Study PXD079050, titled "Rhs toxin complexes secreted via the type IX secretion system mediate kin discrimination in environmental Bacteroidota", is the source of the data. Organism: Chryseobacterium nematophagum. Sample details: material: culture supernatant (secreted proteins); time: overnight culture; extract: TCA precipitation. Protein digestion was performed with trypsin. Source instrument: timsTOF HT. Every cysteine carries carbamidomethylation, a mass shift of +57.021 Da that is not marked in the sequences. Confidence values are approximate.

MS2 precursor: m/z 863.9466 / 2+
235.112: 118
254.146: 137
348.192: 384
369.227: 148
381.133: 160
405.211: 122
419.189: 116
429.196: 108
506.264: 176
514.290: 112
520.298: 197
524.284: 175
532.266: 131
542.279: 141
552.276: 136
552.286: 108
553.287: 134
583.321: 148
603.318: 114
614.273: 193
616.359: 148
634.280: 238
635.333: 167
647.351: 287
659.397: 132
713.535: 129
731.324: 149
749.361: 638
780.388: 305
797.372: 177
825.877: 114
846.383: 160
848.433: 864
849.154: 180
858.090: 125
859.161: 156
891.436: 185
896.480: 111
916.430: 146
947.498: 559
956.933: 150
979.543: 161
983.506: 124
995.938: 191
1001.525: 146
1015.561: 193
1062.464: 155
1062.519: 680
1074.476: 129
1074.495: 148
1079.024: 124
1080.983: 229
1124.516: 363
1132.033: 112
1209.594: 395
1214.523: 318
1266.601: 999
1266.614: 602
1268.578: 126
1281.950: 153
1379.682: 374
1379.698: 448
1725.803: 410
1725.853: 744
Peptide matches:
#1 YAIIGFDVVNDMLTR: 0.99
PTMs: none; Calculated mass: 1725.8760 Da; Precursor error: +1.5 ppm; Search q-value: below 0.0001; Neutral mass: 1725.879 Da; Order not shown by the fragments: Y1-I3, N10-R15
Ions assigned:
348.192 b3
647.351 b6-18
749.361 y6
780.388 b7
848.433 y7
947.498 y8
1062.519 y9
1209.594 y10
1266.614 y11
1379.698 y12